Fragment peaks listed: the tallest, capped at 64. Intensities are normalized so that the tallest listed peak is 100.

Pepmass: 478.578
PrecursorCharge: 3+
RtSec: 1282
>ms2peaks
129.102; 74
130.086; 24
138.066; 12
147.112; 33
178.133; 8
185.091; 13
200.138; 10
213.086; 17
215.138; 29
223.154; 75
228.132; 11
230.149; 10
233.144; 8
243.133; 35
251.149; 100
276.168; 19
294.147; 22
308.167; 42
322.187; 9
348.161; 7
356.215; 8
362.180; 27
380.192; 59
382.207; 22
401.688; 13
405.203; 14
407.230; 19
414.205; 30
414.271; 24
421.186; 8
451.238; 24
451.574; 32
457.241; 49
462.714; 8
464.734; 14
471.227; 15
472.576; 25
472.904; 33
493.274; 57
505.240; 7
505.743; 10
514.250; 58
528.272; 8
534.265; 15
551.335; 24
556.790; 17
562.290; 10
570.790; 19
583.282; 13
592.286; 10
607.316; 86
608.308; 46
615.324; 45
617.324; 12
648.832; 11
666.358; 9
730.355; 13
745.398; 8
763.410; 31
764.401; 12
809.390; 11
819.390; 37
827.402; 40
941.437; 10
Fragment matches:
147.112 y1
294.147 y2
407.230 y3
615.324 y5
308.167 y5^2+
730.355 y6
827.402 y7
414.205 y7^2+
941.437 y8
471.227 y8^2+
592.286 y10^2+
648.832 y11^2+
251.149 b2
380.192 b3
493.274 b4
607.316 b5
819.390 b7
514.250 b9^2+
570.790 b10^2+
129.102 y1-18
130.086 y1-17
230.149 y2-64
414.271 y4-64
276.168 y5-64^2+
763.410 y7-64
809.390 y7-18
382.207 y7-64^2+
405.203 y7-18^2+
462.714 y8-17^2+
583.282 y10-18^2+
362.180 b3-18
401.688 b7-17^2+
505.240 b9-18^2+
505.743 b9-17^2+
223.154 a2
457.241 p-64^3+
472.576 p-18^3+
472.904 p-17^3+
185.091 int. PD-28
200.138 int. IN-28
213.086 int. PD
215.138 int. LE-28
228.132 int. IN
243.133 int. LE
322.187 int. HAI
356.215 int. LEI
534.265 int. PDHAI
Best hit: HLEINPDHAIM[Oxidation]K (confidence 99%)
Calculated monoisotopic mass: 1432.7133 Da
Matched intensity: 84%
Bonds covered: 10 of 11
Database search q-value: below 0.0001
Taxon: Caenorhabditis elegans
Neutral mass: 1432.712 Da
Order not fixed by the main ion series: H8-A9

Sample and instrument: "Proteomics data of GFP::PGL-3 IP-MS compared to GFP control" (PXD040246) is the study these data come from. Organism(s): Caenorhabditis elegans. Protein cleavage by trypsin. Which instrument and fragmentation? Orbitrap Exploris 480 and HCD.